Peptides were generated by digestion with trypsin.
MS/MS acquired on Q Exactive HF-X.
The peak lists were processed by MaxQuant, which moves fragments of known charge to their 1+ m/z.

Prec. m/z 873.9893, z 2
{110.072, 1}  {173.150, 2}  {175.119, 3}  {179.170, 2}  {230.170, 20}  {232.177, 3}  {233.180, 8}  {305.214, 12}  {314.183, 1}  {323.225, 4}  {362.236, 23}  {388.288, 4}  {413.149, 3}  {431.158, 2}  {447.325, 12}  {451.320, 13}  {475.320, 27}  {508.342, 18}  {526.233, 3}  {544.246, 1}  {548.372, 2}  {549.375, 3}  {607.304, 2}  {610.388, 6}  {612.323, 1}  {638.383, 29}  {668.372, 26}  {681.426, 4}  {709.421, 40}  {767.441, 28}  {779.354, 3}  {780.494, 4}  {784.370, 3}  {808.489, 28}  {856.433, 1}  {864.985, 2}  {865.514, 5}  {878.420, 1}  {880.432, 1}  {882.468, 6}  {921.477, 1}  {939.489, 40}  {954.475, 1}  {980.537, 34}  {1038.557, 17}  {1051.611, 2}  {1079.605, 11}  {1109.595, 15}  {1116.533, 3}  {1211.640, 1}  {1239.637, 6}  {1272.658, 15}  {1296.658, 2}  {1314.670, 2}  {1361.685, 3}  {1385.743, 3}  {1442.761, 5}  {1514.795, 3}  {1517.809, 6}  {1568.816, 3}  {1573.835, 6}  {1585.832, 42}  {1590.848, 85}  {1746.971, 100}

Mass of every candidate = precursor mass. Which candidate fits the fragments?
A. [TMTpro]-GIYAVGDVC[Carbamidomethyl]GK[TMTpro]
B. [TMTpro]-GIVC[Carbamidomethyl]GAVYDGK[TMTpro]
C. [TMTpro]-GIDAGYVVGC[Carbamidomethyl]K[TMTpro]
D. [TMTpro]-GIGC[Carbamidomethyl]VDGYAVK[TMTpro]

A, which is [TMTpro]-GIYAVGDVC[Carbamidomethyl]GK[TMTpro]. Matched b and y ions by option: 20 for A, 8 for B, 10 for C and 6 for D.

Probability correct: 0.99
Peak identities: p at 1746.97; b4 at 709.42; y6 at 939.49; b7 at 980.54; b3 at 638.38; b5 at 808.49; y4 at 767.44; b2 at 475.32; y3 at 668.37; b1 at 362.24; y2 at 508.34; y7 at 1038.56; y9 at 1272.66; y8 at 1109.60; y1 at 451.32; a2 at 447.33; intact tag at 305.21; b8 at 1079.61; y5 at 882.47; b9 at 1239.64; a3 at 610.39; b6 at 865.51; a5 at 780.49; a4 at 681.43; y10 at 1385.74; b10 at 1296.66; a8 at 1051.61; p-18(2+) at 864.99; a9 at 1211.64; y6-18 at 921.48